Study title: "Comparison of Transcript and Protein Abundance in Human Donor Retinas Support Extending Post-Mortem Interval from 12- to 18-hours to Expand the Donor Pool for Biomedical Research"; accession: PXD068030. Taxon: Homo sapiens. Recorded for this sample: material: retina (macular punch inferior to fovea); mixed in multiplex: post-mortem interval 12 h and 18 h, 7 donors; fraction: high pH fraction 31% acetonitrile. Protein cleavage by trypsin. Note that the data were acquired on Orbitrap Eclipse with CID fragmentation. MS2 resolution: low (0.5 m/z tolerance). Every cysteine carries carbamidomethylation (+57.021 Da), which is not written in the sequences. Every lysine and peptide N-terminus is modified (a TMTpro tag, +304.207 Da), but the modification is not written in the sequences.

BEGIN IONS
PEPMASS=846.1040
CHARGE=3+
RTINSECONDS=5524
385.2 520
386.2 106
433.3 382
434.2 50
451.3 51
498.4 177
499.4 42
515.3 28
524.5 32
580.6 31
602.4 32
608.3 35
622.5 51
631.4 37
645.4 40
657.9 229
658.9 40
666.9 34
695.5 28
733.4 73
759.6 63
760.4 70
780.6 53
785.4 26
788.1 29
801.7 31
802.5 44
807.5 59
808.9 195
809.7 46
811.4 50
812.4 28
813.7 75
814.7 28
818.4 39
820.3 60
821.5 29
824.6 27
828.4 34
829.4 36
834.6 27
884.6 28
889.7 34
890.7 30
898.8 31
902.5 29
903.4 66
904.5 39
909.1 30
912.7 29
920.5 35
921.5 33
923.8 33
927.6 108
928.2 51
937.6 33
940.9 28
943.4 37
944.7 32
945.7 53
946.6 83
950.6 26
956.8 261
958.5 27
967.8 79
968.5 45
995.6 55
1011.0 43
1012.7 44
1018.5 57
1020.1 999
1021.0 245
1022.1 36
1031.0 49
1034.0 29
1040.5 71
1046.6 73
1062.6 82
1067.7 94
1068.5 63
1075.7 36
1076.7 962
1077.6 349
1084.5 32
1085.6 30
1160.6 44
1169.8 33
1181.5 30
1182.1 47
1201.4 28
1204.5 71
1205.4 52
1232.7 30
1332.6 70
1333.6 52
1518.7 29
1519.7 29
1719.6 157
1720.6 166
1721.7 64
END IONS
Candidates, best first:
1) QPPPCYLTAWDGSNFLPLR	near certain
Mods: only the fixed ones; Chemical formula: C111[13C]7H175N27[15N]2O31S; Calculated mass: 2535.2905 Da; From protein: Guanine nucleotide-exchange factor SEC12 (PREB, Q9HCU5); Location: 276-294; Measured neutral mass: 2535.290 Da; Residues the ladder does not order: P2-C5, Y6-L7, T8-A9, D11-N14, P17-R19
Peak labels: y3 at 385.2, y3 M+1 at 386.2, b1 at 433.3, b1 M+1 at 434.2, y4 at 498.4, y4 M+1 at 499.4, y5 at 645.4, b9-H2O 2+ at 657.9, b11-H2O 2+ or b11-NH3 2+ at 808.9, y7-H2O at 828.4, b5 at 884.6, b14 2+ or y16-H2O 2+ at 946.6, y9 at 1018.5, b15 2+ at 1020.1, b16-H2O 2+ at 1067.7, b16 2+ at 1076.7, b7 at 1160.6, b9 at 1332.6, b9 M+1 at 1333.6, b10 at 1518.7, b10 M+1 at 1519.7